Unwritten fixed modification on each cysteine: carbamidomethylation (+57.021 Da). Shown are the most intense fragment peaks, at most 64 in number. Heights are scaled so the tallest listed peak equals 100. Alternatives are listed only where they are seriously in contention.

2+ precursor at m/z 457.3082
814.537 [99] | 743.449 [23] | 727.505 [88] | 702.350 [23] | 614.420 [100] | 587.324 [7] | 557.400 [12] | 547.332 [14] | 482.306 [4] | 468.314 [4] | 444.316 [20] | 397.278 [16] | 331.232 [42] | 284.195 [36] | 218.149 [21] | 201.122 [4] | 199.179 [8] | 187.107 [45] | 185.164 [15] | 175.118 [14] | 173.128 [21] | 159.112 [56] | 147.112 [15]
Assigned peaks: {"147.112": "y1", "218.149": "y2", "331.232": "y3", "444.316": "y4", "557.400": "y5", "614.420": "y6", "727.505": "y7", "814.537": "y8", "187.107": "b2", "201.122": "y2-NH3", "159.112": "a2", "284.195": "LGL internal", "397.278": "LGLI internal"}
Match: VSLGLILAK
Chance of being right: 0.99
Formula: C43H80N10O11
Calculated mass: 912.6008 Da
Explained intensity: 81%
Precursor neutral mass: 912.602 Da

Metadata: Proteolysis: trypsin. What were the spectra measured on? Q Exactive.